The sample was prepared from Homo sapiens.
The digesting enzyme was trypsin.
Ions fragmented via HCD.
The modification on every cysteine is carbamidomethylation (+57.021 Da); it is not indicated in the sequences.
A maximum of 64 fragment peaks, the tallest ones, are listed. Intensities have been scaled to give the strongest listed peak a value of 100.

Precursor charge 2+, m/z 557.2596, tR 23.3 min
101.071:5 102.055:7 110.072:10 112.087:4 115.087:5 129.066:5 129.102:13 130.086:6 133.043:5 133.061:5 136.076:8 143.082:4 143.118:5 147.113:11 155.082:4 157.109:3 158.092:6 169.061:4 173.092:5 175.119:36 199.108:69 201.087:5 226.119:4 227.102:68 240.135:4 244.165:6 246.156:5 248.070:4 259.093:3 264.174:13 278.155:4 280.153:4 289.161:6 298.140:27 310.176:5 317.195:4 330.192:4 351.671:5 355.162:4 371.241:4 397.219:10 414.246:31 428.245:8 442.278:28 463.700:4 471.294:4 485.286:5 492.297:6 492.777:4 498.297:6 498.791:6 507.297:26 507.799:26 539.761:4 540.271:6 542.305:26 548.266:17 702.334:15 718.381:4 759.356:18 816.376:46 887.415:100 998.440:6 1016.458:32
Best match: PEAGGCGAPAAR
Probability correct: 0.99
Calculated monoisotopic mass: 1112.5033 Da
Intensity explained: 68%
Taxon: Homo sapiens
Order not fixed by the main ion series: none
Ion assignments:
887.42 y10
199.11 a2
227.10 b2
816.38 y9
175.12 y1
1016.46 y11
414.25 y4
298.14 b3
542.31 y6
759.36 y8
702.33 y7
397.22 y4-NH3
102.06 immonium E
998.44 y11-H2O
158.09 y1-NH3
173.09 internal EA-CO
115.09 internal AA-CO
129.07 internal AG
485.29 y5
351.67 y7++
101.07 internal AG-CO
133.04 immonium C(cam)
246.16 y2
201.09 internal EA
355.16 b4
226.12 internal GAP
143.08 internal AA
112.09 immonium R-NH3
317.20 y3
240.14 internal APA
157.11 y1-H2O